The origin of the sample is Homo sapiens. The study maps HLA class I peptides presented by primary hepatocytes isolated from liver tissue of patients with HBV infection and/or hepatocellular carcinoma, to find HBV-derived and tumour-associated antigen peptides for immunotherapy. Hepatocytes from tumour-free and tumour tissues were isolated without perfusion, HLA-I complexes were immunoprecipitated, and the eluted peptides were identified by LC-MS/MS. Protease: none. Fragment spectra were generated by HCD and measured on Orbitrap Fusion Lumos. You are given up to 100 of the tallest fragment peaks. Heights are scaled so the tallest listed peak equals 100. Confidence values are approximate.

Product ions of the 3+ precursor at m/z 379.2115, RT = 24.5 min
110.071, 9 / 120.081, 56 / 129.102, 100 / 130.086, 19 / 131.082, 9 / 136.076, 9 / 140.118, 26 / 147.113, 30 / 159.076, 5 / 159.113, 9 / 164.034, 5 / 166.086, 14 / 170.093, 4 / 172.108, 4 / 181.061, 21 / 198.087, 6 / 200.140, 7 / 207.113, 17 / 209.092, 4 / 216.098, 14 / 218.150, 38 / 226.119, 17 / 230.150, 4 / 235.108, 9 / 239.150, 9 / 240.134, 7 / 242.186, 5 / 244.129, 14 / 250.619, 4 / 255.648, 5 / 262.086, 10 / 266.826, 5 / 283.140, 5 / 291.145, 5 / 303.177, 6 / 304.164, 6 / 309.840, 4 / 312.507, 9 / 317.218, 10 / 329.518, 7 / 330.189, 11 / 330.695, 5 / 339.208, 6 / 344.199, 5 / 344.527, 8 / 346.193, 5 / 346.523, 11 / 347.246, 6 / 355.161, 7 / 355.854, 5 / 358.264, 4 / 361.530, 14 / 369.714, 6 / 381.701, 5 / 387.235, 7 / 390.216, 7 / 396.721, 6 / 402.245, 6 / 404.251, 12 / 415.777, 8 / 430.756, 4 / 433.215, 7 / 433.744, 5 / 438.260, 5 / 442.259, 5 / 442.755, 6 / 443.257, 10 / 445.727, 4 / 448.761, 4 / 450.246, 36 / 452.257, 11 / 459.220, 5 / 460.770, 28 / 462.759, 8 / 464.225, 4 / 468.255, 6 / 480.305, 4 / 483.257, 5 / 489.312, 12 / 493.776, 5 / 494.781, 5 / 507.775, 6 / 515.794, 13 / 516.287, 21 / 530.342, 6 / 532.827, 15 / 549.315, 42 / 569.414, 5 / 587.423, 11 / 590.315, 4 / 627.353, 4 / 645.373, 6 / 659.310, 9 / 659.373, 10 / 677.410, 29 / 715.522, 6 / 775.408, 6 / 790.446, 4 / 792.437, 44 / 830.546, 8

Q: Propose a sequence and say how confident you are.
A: SQKDKVRQF (0.99)

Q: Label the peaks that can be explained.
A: 120.081 imm F; 166.086 y(1); 198.087 b(2)-H2O; 216.098 b(2); 330.695 y(5)-NH3++; 339.208 y(5)++; 396.721 y(6)++; 433.215 y(3)-NH3; 450.246 y(3); 452.257 y(7)-NH3++; 459.220 b(4); 460.770 y(7)++; 515.794 y(8)-H2O++; 516.287 y(8)-NH3++; 549.315 y(4); 677.410 y(5); 775.408 y(6)-NH3; 792.437 y(6)

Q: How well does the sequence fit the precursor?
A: The m/z should be 379.2121 in theory, so the error is -1.7 ppm.

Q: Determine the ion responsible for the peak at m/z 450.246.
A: The identity of the m/z 450.246 peak is y(3): the last 3 residues (RQF), charge 1+.

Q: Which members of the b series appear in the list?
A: b2 and b4.